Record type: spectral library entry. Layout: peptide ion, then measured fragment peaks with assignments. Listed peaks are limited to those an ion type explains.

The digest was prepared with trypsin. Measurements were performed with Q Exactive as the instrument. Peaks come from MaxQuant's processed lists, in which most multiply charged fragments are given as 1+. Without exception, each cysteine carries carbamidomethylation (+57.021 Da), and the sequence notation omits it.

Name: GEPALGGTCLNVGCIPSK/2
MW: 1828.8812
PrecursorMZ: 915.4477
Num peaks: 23
129.1019 19 y1-H2O
130.0861 12 y1-NH3
147.1126 15 y1
159.0769 7 a2
187.0715 6 b2
216.1323 6 y2-H2O
228.1331 5 int(LGG)
234.1439 20 y2
282.1801 14 int(PAL)
284.1234 12 b3
331.1968 100 y3
339.2019 6 int(PALG)
355.1591 10 b4
440.2467 3 a5
444.2827 5 y4
468.2417 8 b5
525.2659 5 b6
661.3274 20 y6
760.3989 8 y7
822.4012 15 y16++
874.4363 8 y8
987.5150 5 y9
1362.6305 10 y13
ID confidence: almost certain, 99%

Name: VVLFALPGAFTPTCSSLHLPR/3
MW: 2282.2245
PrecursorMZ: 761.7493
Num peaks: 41
110.0714 21 imm H
120.0808 40 imm F
127.0865 4 int(PG-CO)
155.0812 23 int(PG)
157.1333 4 int(AL-CO)
171.1129 5 int(TP-CO)
171.1488 37 a2
173.1285 5 int(SL-CO)
175.1188 6 y1
185.1287 4 int(AL)
185.1642 4 int(VL-CO)
191.1178 5 int(FA-CO)
199.1072 2 int(TP)
199.1437 48 b2
201.1230 6 int(SL)
213.1593 7 int(VL)
219.1120 13 int(FA)
226.1181 39 int(PGA)
272.1711 26 y2
282.1807 4 int(ALP)
312.2279 18 b3
332.1962 37 int(LFA)
360.2271 6 int(VLF)
373.1863 12 int(PGAF)
385.2535 7 y3
431.2616 19 int(VLFA)
445.2803 4 int(LFAL)
474.2328 9 int(PGAFT)
502.3377 4 a5
530.3334 9 b5
634.8199 4 y11++
722.4316 3 y6
809.4597 6 y7
877.4611 3 y16++
969.4988 5 y8
1070.5348 8 y9
1149.5851 3 y10-H2O
1167.5901 100 y10
1268.6355 15 y11
1622.8077 15 y15-H2O
1640.8147 62 y15
ID confidence: almost certain, 98%

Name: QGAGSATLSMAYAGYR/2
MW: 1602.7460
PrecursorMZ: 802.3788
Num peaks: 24
101.0708 31 a1
136.0748 73 imm Y
158.0921 29 a2
168.0761 46 b2-H2O
169.0597 34 b2-NH3
175.1180 67 y1
186.0867 72 b2
198.0871 31 int(AGS-H2O)
216.0974 21 int(AGS)
239.1126 26 b3-H2O
240.0976 67 b3-NH3
257.1228 52 b3
296.1347 10 b4-H2O
297.1175 61 b4-NH3
378.1764 17 y3-NH3
384.1490 42 b5-NH3
395.2007 46 y3
466.2394 61 y4
556.2338 26 b7-NH3
793.3648 27 prec-H2O++
831.3755 21 y7
918.4113 100 y8
1031.4840 36 y9
1132.5332 55 y10
ID confidence: almost certain, 99%

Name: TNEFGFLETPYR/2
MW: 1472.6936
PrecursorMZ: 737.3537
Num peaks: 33
102.0551 8 imm E
120.0811 48 imm F
136.0755 14 imm Y
171.1131 3 int(TP-CO)
175.1188 22 y1
177.1016 4 int(FG-CO)
188.1032 5 a2
198.0867 6 b2-H2O
199.0705 19 b2-NH3
199.1064 3 int(TP)
205.0967 3 int(FG)
216.0975 100 b2
226.0820 10 int(NE-H2O)
233.1280 5 int(PY-CO)
244.0927 15 int(NE)
261.1233 6 int(PY)
327.1296 6 b3-H2O
328.1130 24 b3-NH3
334.1394 3 int(EFG)
345.1404 50 b3
391.1593 3 int(NEF)
418.2088 16 y3-NH3
435.2387 20 y3
532.2012 4 b5-NH3
536.2813 42 y4
549.2330 6 b5
647.3065 3 y5-H2O
665.3235 38 y5
778.4056 53 y6
925.4728 27 y7
982.4969 93 y8
1129.5690 50 y9
1258.5963 12 y10
ID confidence: almost certain, 99%

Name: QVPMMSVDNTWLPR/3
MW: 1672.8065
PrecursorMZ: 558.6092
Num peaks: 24
101.0712 11 a1
104.0529 19 imm M
112.0863 4 imm R-NH3
158.0928 7 y1-NH3
159.0912 68 imm W
175.1181 46 y1
200.1385 100 a2
210.1230 25 b2-H2O
228.1340 28 b2
255.1442 29 y2-NH3
272.1707 82 y2
308.1592 11 b3-NH3
368.2283 5 y3-NH3
385.2538 69 y3
438.2153 4 b4-H2O
447.1722 12 int(PMMS)
571.3328 77 y4
656.2858 4 b6-H2O
661.2619 7 int(PMMSVD)
672.3734 14 y5
769.3986 9 y6-NH3
786.4225 25 y6
884.4151 19 y7-NH3
901.4442 21 y7
ID confidence: almost certain, 99%

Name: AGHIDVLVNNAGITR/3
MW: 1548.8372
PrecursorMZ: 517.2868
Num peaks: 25
110.0712 34 imm H
158.0919 9 y1-NH3
175.1184 31 y1
186.0872 4 int(NA)
213.1589 3 int(VL)
214.1179 6 int(VN)
229.0930 14 int(NN)
259.1395 14 y2-NH3
266.1234 27 b3
276.1657 16 y2
379.2072 10 b4
389.2472 10 y3
446.2707 100 y4
476.2231 10 b5-H2O
494.2313 34 b5
565.3038 14 a6
593.3004 69 b6
614.3150 5 y6-NH3
631.3458 26 y6
706.3854 61 b7
728.3635 33 y7-NH3
745.3908 44 y7
805.4499 8 b8
827.4302 8 y8-NH3
919.4849 6 b9
ID confidence: almost certain, 99%